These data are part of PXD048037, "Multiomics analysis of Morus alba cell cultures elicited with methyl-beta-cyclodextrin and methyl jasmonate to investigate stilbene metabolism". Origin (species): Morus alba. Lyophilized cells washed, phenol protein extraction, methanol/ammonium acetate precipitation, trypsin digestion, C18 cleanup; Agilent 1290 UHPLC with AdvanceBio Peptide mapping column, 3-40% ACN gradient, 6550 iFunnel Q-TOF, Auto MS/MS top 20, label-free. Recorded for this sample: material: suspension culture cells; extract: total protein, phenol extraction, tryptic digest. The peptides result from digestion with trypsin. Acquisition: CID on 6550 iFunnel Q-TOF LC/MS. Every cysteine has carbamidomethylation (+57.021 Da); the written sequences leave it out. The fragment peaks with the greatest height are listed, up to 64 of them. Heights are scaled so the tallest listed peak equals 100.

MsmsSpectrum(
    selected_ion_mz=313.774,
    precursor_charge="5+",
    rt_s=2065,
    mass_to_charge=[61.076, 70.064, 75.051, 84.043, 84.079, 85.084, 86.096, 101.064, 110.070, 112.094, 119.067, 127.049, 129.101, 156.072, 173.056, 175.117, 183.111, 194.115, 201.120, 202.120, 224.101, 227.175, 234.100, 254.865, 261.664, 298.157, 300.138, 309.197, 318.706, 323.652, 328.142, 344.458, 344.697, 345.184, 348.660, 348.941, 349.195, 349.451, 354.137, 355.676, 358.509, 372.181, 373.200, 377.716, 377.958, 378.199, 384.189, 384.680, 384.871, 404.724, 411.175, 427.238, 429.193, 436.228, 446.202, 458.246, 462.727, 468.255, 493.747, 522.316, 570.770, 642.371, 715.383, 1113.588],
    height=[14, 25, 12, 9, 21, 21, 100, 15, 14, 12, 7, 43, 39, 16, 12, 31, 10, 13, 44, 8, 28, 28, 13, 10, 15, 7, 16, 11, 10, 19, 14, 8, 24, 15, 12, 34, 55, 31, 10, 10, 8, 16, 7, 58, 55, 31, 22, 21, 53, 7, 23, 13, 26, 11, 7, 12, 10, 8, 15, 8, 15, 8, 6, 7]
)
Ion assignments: 175.117 = y1; 522.316 = y4; 261.664 = y4^2; 427.238 = y10^3; 173.056 = b2; 384.189 = b7^2; 70.064 = imm(P); 86.096 = imm(L/I); 110.070 = imm(H)
Best match: GDLKTDHYLPIHR (good)
Modifications: none
Calculated mass: 1563.8158 Da
Bonds covered: 5 of 12
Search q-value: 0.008
Protein: ATP synthase subunit beta (L484_025862, W9R2H6)
Residues: 180-192